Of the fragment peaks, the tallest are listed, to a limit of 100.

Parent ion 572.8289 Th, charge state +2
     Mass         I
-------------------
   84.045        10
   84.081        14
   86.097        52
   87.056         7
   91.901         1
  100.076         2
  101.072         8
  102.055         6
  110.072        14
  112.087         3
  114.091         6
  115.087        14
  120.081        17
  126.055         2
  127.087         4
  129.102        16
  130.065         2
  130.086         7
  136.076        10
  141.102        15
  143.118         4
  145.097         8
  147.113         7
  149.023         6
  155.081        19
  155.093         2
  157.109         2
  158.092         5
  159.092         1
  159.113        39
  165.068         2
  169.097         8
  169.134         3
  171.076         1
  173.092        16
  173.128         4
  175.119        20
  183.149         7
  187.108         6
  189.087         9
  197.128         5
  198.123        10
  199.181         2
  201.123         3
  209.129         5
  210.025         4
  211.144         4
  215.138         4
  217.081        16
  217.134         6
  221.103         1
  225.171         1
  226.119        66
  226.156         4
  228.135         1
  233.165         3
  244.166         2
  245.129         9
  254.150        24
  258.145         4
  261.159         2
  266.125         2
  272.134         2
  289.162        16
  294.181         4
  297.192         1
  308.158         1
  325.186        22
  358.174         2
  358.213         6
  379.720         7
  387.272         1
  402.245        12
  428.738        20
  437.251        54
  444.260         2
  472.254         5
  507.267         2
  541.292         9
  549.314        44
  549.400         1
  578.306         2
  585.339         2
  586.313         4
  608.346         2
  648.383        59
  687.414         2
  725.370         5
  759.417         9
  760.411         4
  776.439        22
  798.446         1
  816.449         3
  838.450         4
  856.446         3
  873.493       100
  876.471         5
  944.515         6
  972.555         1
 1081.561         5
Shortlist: {"ATVPQVFIGGR": "99%"}
Formula: C52H85N15O14
Calculated mass: 1143.6400 Da
Intensity explained: 65%
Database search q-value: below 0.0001
Observed mass: 1143.643 Da
Order taken from the database: A1-T2
Fragment ions:
  873.493 y8+
  226.119 internal-PQ
  648.383 y6+
  437.251 y8++
  86.097 immonium L/I
  549.314 y5+
  254.150 b3-H2O+
  325.186 internal-VPQ
  776.439 y7+
  175.119 y1+
  428.738 y8-NH3++
  155.081 b2-H2O+
  120.081 immonium F
  289.162 y3+
  173.092 b2+
  402.245 y4+
  198.123 internal-PQ-CO
  84.045 immonium Q-NH3
  759.417 y7-NH3+
  101.072 immonium Q
  145.097 a2+
  158.092 y1-NH3+
  472.254 internal-PQVF
  197.128 internal-VP
  173.128 internal-TV-CO
  201.123 internal-TV
  233.165 internal-FI-CO
  112.087 immonium R-NH3
  169.134 internal-VP-CO
  244.166 a3+
  272.134 y3-NH3+
  157.109 y1-H2O+
  585.339 internal-PQVFI
  261.159 internal-FI
  972.555 y9+
  228.135 internal-QV

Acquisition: The peptides result from digestion with trypsin. Spectra from Q Exactive HF, fragmentation method HCD.